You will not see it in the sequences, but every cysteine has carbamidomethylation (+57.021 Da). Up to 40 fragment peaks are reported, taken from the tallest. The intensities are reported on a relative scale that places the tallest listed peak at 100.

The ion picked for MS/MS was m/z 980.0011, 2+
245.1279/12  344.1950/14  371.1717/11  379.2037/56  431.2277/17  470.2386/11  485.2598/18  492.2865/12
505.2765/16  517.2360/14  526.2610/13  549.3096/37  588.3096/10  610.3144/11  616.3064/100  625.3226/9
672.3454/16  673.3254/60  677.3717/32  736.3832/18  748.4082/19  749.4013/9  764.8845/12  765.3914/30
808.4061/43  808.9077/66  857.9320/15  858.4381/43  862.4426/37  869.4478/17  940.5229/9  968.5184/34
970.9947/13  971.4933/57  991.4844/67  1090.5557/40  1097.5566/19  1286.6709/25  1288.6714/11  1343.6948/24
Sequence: MLVSGQGPVVENAQGLGFR [secure]
Modified residues: none
Elemental formula: C85H139N25O26S
Precursor mass error: -8.5 ppm
Explained intensity: 84%
Bond coverage: 14 of 18
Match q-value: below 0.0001
Neutral mass: 1957.988 Da
Order taken from the database: M1-L2, P8-V9, G17-R19
Ion assignments: b2 245.1279 | b3 344.1950 | y3 379.2037 | b4 431.2277 | b5-H2O 470.2386 | y4 492.2865 | y5 549.3096 | a6 588.3096 | int(PVVENA) 610.3144 | b6 616.3064 | y13(2+) 672.3454 | b7 673.3254 | y6 677.3717 | y14(2+) 736.3832 | y7 748.4082 | y15(2+) 764.8845 | y16(2+) 808.4061 | y16(2+) isotope 808.9077 | y17(2+) 857.9320 | y8 862.4426 | b9 869.4478 | a10 940.5229 | b10 968.5184 | precursor-H2O(2+) 970.9947 | precursor-NH3(2+) 971.4933 | y9 991.4844 | y10 1090.5557 | b11 1097.5566 | y12 1286.6709 | y13 1343.6948

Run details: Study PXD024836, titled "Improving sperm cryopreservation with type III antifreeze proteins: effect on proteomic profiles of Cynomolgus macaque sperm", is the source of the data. Sample conditions: organism: Macaca fascicularis; material: sperm. Digestion of the proteins employed trypsin. MS used: timsTOF Pro.